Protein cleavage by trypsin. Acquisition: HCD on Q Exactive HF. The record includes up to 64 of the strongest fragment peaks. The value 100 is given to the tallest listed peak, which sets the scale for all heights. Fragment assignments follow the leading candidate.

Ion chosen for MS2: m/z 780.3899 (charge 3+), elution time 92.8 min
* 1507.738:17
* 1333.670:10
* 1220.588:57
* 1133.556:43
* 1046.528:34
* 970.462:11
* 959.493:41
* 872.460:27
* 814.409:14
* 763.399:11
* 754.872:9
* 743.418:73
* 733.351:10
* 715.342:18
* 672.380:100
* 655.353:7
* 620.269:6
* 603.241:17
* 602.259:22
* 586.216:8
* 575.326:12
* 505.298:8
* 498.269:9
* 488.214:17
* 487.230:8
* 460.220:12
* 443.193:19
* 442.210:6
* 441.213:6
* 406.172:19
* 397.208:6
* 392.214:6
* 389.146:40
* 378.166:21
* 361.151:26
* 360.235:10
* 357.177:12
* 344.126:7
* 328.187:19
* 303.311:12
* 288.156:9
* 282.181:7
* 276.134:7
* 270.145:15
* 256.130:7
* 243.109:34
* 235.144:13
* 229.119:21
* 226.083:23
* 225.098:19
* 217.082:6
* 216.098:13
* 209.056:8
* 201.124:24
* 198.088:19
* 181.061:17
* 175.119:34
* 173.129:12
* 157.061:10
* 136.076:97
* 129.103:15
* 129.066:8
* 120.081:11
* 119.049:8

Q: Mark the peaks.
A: y(1) +R 175.12, y(3) +GK 360.24, y(5) +SQ 575.33, y(6) +P 672.38, y(7) +A 743.42, y(8) +E 872.46, y(9) +S 959.49, y(10) +S 1046.53, y(11) +S 1133.56, y(12) +S 1220.59, y(13) +L 1333.67, y(15) +SS 1507.74, b(2) +QN 243.11, b(3) +Y 406.17, b(5) +VD 620.27, b(6) +L 733.35, y(6)-NH3 655.35, b(2)-H2O 225.10, b(2)-NH3 226.08, b(3)-NH3 389.15, b(4)-H2O 487.23, b(4)-NH3 488.21, b(5)-H2O 602.26, b(5)-NH3 603.24, b(6)-H2O 715.34, b(7)-H2O 814.41, internal-SL-CO 173.13, internal-SQ-H2O 198.09, internal-SL 201.12, internal-SQ 216.10, internal-SE 217.08, internal-DL 229.12, internal-APS 256.13, internal-SSL-H2O 270.15, internal-SSL 288.16, internal-VDL 328.19, internal-YVD 378.17, internal-PSQGK 498.27, Imm-Y 136.08

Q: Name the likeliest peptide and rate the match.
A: QNYVDLVSSLSSSSEAPSQGKR (prob. 99%)